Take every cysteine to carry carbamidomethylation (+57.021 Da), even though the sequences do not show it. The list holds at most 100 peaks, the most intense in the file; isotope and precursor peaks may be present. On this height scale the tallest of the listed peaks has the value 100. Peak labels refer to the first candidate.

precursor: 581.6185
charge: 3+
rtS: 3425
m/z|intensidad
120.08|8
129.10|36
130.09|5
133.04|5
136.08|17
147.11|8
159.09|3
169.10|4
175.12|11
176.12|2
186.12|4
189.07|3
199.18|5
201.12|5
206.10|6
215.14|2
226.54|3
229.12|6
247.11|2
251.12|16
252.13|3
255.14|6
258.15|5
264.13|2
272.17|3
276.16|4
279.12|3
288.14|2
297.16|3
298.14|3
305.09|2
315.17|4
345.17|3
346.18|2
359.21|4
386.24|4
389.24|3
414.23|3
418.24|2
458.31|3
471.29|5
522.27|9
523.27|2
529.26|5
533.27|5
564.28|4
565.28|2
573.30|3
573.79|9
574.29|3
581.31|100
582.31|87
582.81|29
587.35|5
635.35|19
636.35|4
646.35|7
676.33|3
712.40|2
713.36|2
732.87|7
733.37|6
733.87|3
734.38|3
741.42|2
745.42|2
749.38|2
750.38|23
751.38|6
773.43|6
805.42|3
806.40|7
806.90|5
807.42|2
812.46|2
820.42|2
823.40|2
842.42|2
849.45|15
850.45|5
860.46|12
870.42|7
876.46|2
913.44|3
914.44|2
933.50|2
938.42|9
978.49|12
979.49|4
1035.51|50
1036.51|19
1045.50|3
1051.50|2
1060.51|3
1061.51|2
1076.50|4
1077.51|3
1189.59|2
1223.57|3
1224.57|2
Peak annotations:
m/z 147.11: y1+ +K
m/z 276.16: y2+ +E
m/z 389.24: y3+ +L
m/z 676.33: y11++
m/z 732.87: y12++ +I
m/z 806.40: y13++ +F
m/z 279.12: b2+ +MF
m/z 129.10: y1-H2O+
m/z 130.09: y1-NH3+
m/z 258.15: y2-H2O+
m/z 251.12: a2+
m/z 120.08: immonium F
m/z 136.08: immonium Y
m/z 252.13: a2+ 13C
m/z 733.37: y12++ 13C
m/z 733.87: y12++ 13C2
m/z 734.38: y12++ 13C3
m/z 806.90: y13++ 13C
Call: MFINRDVDEAYLEK
Reliability: very strong, 99%
Next best: nothing close
Mods: none; Molecular formula: C77H119N19O25S; Calculated monoisotopic mass: 1741.8345 Da; Error: -0.5 ppm; Matched intensity: 18%; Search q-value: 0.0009; Protein match: Glutamate--tRNA ligase (gltX, H9UAR2)

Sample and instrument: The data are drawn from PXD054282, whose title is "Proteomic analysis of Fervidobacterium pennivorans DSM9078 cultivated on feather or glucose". The sample under study is from Fervidobacterium pennivorans DSM 9078. Experimental condition: strain: DSM 9078; genome: CP003260. Peptides were produced with trypsin as the protease. For these measurements the instrument was Orbitrap Exploris 480.